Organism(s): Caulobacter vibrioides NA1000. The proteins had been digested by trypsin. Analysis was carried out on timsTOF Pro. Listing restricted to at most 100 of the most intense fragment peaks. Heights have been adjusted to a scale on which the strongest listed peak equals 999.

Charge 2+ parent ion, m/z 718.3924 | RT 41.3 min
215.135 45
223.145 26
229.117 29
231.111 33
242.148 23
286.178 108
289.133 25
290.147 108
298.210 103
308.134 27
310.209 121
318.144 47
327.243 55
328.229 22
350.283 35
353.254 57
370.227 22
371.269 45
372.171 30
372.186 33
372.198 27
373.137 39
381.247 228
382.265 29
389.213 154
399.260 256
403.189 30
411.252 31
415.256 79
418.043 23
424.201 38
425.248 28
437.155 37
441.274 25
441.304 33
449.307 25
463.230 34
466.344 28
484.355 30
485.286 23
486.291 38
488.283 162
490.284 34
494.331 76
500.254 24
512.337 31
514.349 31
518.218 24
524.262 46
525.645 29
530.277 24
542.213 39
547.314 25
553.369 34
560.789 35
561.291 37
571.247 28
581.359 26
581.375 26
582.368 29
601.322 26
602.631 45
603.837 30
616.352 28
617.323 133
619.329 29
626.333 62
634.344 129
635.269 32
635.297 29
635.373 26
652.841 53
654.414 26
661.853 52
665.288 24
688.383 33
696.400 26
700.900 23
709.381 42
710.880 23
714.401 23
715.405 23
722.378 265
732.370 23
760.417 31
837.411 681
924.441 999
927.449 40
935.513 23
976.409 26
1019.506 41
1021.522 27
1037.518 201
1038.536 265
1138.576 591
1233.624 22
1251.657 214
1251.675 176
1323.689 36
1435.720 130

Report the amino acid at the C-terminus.
That is arginine (R).

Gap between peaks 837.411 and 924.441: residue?
A residue mass of 87.032, that of serine (S), matches the observed gap of 87.030.

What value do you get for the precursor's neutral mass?
In daltons, 1434.770, from (m/z − 1.00728) × 2.

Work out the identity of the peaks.
mz,ion
290.15,y2 +DR
389.21,y3 +V
488.28,y4 +V
722.38,y6 +SF
837.41,y7 +D
924.44,y8 +S
1037.52,y9 +L
1138.58,y10 +T
1251.66,y11 +L
626.33,y11^2+
661.85,y12^2+ +A
298.21,b3 +IAL
399.26,b4 +T
512.34,b5 +L
714.40,b7 +SD
372.19,y3-NH3
1019.51,y9-H2O
560.79,y10-H2O^2+
617.32,y11-H2O^2+
652.84,y12-H2O^2+
381.25,b4-H2O
494.33,b5-H2O
581.36,b6-H2O
696.40,b7-H2O
709.38,precursor-H2O^2+
286.18,internal ALT
415.26,internal LTLS
561.29,y10-H2O^2+ iso1

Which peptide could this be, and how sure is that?
* IALTLSDSFVVDR (prob. 99%)

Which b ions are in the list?
b3, b4, b5 and b7.

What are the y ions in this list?
y2, y3, y4, y6, y7, y8, y9, y10, y11 and y12.

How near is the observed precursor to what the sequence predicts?
Calculation gives m/z 718.3932, hence an error of -1.1 ppm.

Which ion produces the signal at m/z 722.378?
Ion y6 is the peak at m/z 722.378: the last 6 residues (SFVVDR), charge 1+.